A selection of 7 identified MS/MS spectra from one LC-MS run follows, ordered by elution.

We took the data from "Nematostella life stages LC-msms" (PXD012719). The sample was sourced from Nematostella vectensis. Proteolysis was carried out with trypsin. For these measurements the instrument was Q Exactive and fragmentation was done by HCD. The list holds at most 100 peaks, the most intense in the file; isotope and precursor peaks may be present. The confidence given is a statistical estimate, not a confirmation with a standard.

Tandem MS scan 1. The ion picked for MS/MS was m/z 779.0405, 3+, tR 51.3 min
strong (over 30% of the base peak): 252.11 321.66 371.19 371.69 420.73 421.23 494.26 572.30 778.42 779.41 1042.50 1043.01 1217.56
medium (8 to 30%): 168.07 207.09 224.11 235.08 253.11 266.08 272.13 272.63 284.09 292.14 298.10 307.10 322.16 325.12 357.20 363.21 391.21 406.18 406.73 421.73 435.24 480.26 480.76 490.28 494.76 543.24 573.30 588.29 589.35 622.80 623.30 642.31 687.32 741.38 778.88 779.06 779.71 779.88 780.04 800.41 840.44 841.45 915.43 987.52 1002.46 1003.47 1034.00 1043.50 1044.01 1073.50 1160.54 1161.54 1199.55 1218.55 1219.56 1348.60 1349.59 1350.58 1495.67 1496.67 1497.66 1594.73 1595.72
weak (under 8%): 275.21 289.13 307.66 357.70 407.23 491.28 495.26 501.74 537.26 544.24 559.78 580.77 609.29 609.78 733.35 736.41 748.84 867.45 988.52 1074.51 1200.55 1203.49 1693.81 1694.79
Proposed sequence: HNPGHVVVFMGSASDIDHC(+57.02)KK
Estimated confidence: confident, 99%
Theoretical neutral mass: 2334.0998 Da
Mass error: -0.0 ppm
Intensity explained: 75%
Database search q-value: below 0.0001
Source protein: PurE domain-containing protein (NEMVEDRAFT_v1g142804, A7T273)
Protein positions: 260-280
Assignments: a2 224.11, b2-NH3 235.08, b2 252.11, b2 iso1 253.11, b5 2+ 272.13, b5 2+ iso1 272.63, y2 275.21, int. C(+57.02)K 289.13, int. PGH 292.14, int. HC(+57.02) 298.10, b6 2+ 321.66, b6 2+ iso1 322.16, b7 2+ 371.19, b7 2+ iso1 371.69, int. PGHV 391.21, b4 406.18, b8 2+ 420.73, b8 2+ iso1 421.23, b8 2+ iso2 421.73, y3 435.24, int. PGHVV 490.28, int. PGHVV iso1 491.28, b9 2+ 494.26, b9 2+ iso1 494.76, b9 2+ iso2 495.26, y8 2+ 501.74, y9 2+ 537.26, b5 543.24, b5 iso1 544.24, b10 2+ 559.78, y4 572.30, y4 iso1 573.30, y10 2+ 580.77, b11 2+ 588.29, int. PGHVVV 589.35, y11 2+ 609.29, b12-H2O 2+ 622.80, b12-H2O 2+ iso1 623.30, b6 642.31, y5 687.32, y20 3+ 733.35, b7 741.38, y6 800.41, b8 840.44, b8 iso1 841.45, y7 915.43, b9 987.52, b9 iso1 988.52, y8 1002.46, y8 iso1 1003.47, y19-NH3 2+ 1034.00, y19 2+ 1042.50, y19 2+ iso1 1043.01, y19 2+ iso2 1043.50, y19 2+ iso3 1044.01, y9 1073.50, y9 iso1 1074.51, y10 1160.54, y10 iso1 1161.54, y11-H2O 1199.55, y11-H2O iso1 1200.55, y11 1217.56, y11 iso1 1218.55, y11 iso2 1219.56, y12 1348.60, y13 1495.67, y13 iso1 1496.67, y13 iso2 1497.66, y14 1594.73, y15 1693.81

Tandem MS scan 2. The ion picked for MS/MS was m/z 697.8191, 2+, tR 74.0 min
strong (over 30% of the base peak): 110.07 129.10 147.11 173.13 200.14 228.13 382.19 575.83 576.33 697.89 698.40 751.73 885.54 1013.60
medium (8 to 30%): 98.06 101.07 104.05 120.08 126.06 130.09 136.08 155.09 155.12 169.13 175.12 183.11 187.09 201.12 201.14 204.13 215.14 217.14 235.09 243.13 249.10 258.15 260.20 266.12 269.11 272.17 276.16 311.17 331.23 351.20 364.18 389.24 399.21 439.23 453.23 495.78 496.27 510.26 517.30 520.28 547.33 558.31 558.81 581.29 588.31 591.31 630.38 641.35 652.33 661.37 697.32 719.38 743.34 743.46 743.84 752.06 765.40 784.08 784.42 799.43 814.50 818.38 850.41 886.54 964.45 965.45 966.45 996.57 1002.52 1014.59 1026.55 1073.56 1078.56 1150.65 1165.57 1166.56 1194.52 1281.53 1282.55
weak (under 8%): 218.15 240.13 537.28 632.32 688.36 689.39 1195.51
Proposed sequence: LSDDNMQAMIEK
Estimated confidence: confident, 99%
Theoretical neutral mass: 1393.6218 Da
Mass error: +1.4 ppm
Intensity explained: 24%
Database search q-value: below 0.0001
Source protein: EF-hand domain-containing protein (NEMVEDRAFT_v1g160342, A7RM01)
Protein positions: 137-148
Assignments: Imm-Q 101.07, Imm-M 104.05, y1-H2O 129.10, y1-NH3 130.09, y1 147.11, a2 173.13, b2-H2O 183.11, b2 201.12, y2-H2O 258.15, y2 276.16, y3 389.24, y4 520.28, y5 591.31, y6 719.38, y7 850.41, y8 964.45, y8 iso1 965.45, y8 iso2 966.45, y10 1194.52, y11 1281.53

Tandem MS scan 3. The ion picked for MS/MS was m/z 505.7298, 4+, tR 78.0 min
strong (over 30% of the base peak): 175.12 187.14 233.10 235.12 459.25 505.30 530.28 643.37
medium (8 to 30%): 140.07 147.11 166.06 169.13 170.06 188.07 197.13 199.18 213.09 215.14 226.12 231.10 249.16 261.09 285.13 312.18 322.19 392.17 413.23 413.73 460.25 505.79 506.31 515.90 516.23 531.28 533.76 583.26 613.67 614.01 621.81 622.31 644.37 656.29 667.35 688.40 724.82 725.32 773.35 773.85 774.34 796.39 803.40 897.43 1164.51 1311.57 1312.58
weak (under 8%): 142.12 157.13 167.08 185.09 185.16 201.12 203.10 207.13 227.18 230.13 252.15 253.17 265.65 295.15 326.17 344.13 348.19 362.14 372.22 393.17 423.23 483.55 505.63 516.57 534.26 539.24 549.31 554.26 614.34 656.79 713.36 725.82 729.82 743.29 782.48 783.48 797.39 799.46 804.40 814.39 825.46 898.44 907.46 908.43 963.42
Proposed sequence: METIPHFSNC(+57.02)C(+57.02)LAFHR
Estimated confidence: confident, 99%
Theoretical neutral mass: 2018.8913 Da
Mass error: -0.6 ppm
Intensity explained: 61%
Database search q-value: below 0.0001
Source protein: Asparagine synthetase [glutamine-hydrolyzing] (NEMVEDRAFT_v1g163815, A7RXD3)
Protein positions: 33-48
Assignments: y1 175.12, int. TI-CO 187.14, int. TI-H2O 197.13, int. ET-CO 203.10, int. PH-CO 207.13, int. ET-H2O 213.09, int. TI 215.14, y3 2+ 230.13, int. ET 231.10, a2 233.10, int. PH 235.12, b2 261.09, y4 2+ 265.65, int. HF 285.13, y2-NH3 295.15, y2 312.18, y5 2+ 322.19, b3-H2O 344.13, b3 362.14, y3 459.25, y3 iso1 460.25, y11 3+ 483.55, y12 3+ 515.90, y12 3+ iso1 516.23, y12 3+ iso2 516.57, y4 530.28, y4 iso1 531.28, y8 2+ 539.24, b5-H2O 554.26, int. PHFSN 583.26, y5 643.37, y5 iso1 644.37, y10 2+ 656.29, y10 2+ iso1 656.79, y11 2+ 724.82, y11 2+ iso1 725.32, y11 2+ iso2 725.82, int. PHFSNC(+57.02) 743.29, y12 2+ 773.35, y12 2+ iso1 773.85, y12 2+ iso2 774.34, y6 803.40, y6 iso1 804.40, y7 963.42, y9 1164.51, y10 1311.57, y10 iso1 1312.58

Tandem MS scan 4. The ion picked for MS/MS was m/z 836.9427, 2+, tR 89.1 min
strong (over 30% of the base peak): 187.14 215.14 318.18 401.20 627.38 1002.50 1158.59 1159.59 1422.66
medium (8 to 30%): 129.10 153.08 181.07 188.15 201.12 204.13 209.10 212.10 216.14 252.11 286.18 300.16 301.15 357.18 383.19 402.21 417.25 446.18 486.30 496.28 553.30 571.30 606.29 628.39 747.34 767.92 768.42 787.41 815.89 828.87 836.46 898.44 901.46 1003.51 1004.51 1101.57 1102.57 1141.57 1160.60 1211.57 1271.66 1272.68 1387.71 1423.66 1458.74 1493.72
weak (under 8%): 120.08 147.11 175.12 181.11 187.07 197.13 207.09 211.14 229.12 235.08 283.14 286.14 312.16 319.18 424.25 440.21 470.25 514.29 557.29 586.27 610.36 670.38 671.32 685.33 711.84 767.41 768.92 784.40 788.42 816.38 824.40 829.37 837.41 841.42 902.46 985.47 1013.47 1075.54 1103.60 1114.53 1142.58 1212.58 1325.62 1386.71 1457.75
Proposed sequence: AVETGLLDGVFMHKR
Estimated confidence: probable, 85%
Close rivals: anything else, unlikely, 15%
Theoretical neutral mass: 1671.8767 Da
Mass error: -3.5 ppm
Intensity explained: 11%
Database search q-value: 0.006
Source protein: non-specific serine/threonine protein kinase (NEMVEDRAFT_v1g105673, A7S5T5)
Protein positions: 274-288
Assignments: Imm-F 120.08, y1 175.12, b3 300.16, b4-H2O 383.19, b4 401.20, b4 iso1 402.21, b5-H2O 440.21, b6-H2O 553.30, b6 571.30, b11 1102.57

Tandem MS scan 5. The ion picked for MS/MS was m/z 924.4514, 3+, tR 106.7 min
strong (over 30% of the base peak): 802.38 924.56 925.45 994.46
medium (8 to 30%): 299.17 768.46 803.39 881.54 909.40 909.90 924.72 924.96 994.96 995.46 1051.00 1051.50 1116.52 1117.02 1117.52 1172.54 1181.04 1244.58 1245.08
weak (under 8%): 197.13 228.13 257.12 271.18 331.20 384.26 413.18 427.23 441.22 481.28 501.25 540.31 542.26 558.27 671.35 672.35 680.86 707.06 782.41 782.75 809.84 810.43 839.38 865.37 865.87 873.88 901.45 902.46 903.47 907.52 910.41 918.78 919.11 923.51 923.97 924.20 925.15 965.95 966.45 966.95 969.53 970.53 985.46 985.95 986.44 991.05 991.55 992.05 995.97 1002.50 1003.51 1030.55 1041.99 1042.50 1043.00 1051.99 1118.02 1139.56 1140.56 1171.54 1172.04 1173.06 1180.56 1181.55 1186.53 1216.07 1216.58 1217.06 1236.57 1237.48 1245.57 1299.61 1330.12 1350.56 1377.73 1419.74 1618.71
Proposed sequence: IGIGAQMLGLAQGC(+57.02)FDHTVPYTHER
Estimated confidence: confident, 99%
Theoretical neutral mass: 2770.3319 Da
Mass error: +0.2 ppm
Intensity explained: 55%
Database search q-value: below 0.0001
Source protein: Short/branched chain specific acyl-CoA dehydrogenase, mitochondrial (NEMVEDRAFT_v1g118418, A7SHB8)
Protein positions: 247-271
Assignments: int. VP 197.13, int. GIG 228.13, int. GAQ 257.12, int. GIGA 299.17, y3 441.22, b6 540.31, y4 542.26, b7 671.35, b7 iso1 672.35, y6 802.38, y6 iso1 803.39, y13 2+ 809.84, y14-NH3 2+ 865.37, y14-NH3 2+ iso1 865.87, y14 2+ 873.88, y7 901.45, y7 iso1 902.46, y15 2+ 909.40, y15 2+ iso1 909.90, y15 2+ iso2 910.41, prec-NH3 3+ 918.78, prec-NH3 3+ iso1 919.11, y16 2+ 965.95, y16 2+ iso1 966.45, y16 2+ iso2 966.95, y17 2+ 994.46, y17 2+ iso1 994.96, y17 2+ iso2 995.46, y17 2+ iso3 995.97, y8 1002.50, y8 iso1 1003.51, y18-H2O 2+ 1041.99, y18-H2O 2+ iso1 1042.50, y18-H2O 2+ iso2 1043.00, y18 2+ 1051.00, y18 2+ iso1 1051.50, y19 2+ 1116.52, y19 2+ iso1 1117.02, y19 2+ iso2 1117.52, y19 2+ iso3 1118.02, y9 1139.56, y9 iso1 1140.56, y20-H2O 2+ 1171.54, y20-NH3 2+ 1172.04, y20-NH3 2+ iso1 1172.54, y20 2+ 1180.56, y21 2+ 1216.07, y21 2+ iso1 1216.58, y10-H2O 1236.57, y22 2+ 1244.58, y22 2+ iso1 1245.08, y22 2+ iso2 1245.57, y13 1618.71

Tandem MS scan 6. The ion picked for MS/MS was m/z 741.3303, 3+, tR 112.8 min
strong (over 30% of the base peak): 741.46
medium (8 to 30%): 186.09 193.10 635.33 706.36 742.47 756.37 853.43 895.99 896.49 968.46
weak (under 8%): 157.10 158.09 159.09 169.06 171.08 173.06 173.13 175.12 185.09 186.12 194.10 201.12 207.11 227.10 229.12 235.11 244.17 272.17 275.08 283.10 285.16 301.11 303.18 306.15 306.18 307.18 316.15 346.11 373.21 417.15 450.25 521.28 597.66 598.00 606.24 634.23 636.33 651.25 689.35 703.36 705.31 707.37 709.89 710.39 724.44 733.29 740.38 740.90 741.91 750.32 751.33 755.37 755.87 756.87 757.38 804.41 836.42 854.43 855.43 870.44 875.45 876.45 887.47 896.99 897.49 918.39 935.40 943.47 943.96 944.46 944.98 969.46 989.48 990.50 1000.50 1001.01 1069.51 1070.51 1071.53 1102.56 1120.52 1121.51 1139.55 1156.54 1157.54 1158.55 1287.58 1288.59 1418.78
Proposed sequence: YAAC(+57.02)NAVGQMSTDFANAFQR
Estimated confidence: confident, 99%
Theoretical neutral mass: 2220.9681 Da
Mass error: +0.4 ppm
Intensity explained: 35%
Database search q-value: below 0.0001
Source protein: Importin-5 (NEMVEDRAFT_v1g235624, A7SKV7)
Protein positions: 401-420
Assignments: int. VG 157.10, y1-NH3 158.09, y1 175.12, int. NA 186.09, a2 207.11, b2 235.11, int. C(+57.02)N 275.08, int. NAV 285.16, y2 303.18, b3 306.15, y3 450.25, y4 521.28, b6-NH3 634.23, y5 635.33, y5 iso1 636.33, b6 651.25, y6 706.36, y6 iso1 707.37, b7-NH3 733.29, b7 750.32, b7 iso1 751.33, y7 853.43, y7 iso1 854.43, y7 iso2 855.43, b9-NH3 918.39, b9 935.40, y8 968.46, y8 iso1 969.46, y9 1069.51, y9 iso1 1070.51, y10 1156.54, y10 iso1 1157.54, y10 iso2 1158.55, y11 1287.58, y11 iso1 1288.59

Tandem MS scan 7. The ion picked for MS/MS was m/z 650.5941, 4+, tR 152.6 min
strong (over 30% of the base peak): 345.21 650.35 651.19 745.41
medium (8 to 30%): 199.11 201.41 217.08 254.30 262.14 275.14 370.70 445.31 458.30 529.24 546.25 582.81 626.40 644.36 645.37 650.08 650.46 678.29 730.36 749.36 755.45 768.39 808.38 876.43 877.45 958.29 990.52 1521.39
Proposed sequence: ADGGKEPLPEGIFWLLMTGEIPTK
Estimated confidence: probable, 90%
Theoretical neutral mass: 2598.3404 Da
Mass error: +2.7 ppm
Intensity explained: 34%
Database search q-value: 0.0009
Source protein: Citrate synthase (NEMVEDRAFT_v1g82156, A7RI62)
Protein positions: 77-100
Assignments: int. PT 199.11, y3 345.21, y4 458.30, y6 644.36, y6 iso1 645.37, int. PEGIFW 730.36, y7 745.41, b14 2+ 749.36, b8 768.39